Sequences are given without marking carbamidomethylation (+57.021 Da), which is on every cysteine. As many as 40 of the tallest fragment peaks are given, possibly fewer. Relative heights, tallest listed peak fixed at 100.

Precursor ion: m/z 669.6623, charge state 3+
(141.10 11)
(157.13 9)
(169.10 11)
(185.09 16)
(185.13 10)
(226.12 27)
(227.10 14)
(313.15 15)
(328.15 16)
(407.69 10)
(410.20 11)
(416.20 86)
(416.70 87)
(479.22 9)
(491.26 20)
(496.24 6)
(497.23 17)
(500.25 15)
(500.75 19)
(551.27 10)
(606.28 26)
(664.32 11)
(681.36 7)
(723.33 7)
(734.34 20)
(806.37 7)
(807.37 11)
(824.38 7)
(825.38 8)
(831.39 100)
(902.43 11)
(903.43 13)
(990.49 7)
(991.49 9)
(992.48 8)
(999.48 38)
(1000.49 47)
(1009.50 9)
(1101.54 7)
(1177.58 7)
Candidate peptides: {"LAPSPQSPETPAPQN[Deamidated]QTSR": "90%"}
Elemental formula: C84H135N25O32
Theoretical neutral mass: 2005.9705 Da
Mass error: -2.7 ppm
Bond coverage: 8 of 18
From protein: Protein Z-dependent protease inhibitor (SERPINA10, Q9UK55)
Location: 22-40
Precursor neutral mass: 2005.965 Da
Peak assignments: y4 (491.26), y5 (606.28), y6 (734.34), y7 (831.39), y7^2 (416.20), y8 (902.43), y9 (999.48), y9^2 (500.25), b2 (185.13), b7 (681.36), y7-NH3^2 (407.69), b7-NH3 (664.32), b10-H2O (990.49), a2 (157.13), AP-CO internal (141.10), AP internal (169.10), PS internal (185.09), PQ internal (226.12), PE internal (227.10), SPQ internal (313.15), PET internal (328.15), PSPQ internal (410.20), PETPA internal (496.24), PSPQS internal (497.23), y7^2 isotope (416.70)

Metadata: The sample was taken from Homo sapiens. The data were collected using HCD fragmentation.